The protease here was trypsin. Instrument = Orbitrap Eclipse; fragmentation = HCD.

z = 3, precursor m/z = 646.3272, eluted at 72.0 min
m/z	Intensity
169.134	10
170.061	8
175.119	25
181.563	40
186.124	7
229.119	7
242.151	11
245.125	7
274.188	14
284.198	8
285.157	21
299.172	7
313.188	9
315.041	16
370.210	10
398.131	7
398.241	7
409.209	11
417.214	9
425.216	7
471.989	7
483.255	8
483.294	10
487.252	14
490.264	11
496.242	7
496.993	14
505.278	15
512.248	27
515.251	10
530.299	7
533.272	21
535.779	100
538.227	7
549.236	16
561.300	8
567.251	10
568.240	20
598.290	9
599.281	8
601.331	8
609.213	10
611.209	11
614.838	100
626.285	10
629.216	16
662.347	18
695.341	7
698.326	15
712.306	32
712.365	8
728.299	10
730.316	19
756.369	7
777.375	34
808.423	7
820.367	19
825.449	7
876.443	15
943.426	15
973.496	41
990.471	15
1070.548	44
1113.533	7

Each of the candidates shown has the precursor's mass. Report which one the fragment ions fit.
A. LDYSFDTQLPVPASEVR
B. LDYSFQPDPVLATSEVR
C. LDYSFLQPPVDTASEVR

The answer is C.

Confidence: very high, 99%
Peak assignments: 175.12 [y1]; 229.12 [b2]; 274.19 [y2]; 409.21 [internal-PPVD]; 487.25 [y9++]; 490.26 [y4]; 535.78 [y10++]; 561.30 [y5]; 598.29 [a5]; 626.29 [b5]; 662.35 [y6]; 777.38 [y7]; 876.44 [y8]; 973.50 [y9]; 1070.55 [y10]